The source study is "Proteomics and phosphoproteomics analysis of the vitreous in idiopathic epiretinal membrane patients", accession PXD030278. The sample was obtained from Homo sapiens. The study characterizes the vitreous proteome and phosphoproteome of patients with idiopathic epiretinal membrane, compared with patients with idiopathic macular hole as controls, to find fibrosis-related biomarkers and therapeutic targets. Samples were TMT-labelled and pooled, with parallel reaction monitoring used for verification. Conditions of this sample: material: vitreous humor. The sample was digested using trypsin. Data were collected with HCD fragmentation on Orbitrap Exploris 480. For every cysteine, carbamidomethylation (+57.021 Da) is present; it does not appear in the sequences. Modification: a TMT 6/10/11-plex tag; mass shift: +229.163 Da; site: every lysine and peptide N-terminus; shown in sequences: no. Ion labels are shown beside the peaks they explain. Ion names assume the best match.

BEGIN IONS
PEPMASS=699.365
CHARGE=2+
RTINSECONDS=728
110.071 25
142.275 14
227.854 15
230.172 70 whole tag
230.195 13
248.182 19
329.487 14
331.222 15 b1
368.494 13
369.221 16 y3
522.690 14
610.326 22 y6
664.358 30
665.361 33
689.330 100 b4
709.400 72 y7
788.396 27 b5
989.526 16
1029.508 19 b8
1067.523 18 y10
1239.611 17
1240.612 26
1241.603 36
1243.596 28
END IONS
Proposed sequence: TNEDVPSGPPR, 0.90
Modified residues: only the fixed ones
Formula: C56[13C]4H97N16[15N]O21
Calculated mass: 1396.7149 Da
Backbone bonds with an ion: 4 of 10
Source protein: Receptor-type tyrosine-protein phosphatase delta (PTPRD, P23468)
Taxon: Homo sapiens
Order not fixed by the main ion series: N2-D4, P6-G8, P9-R11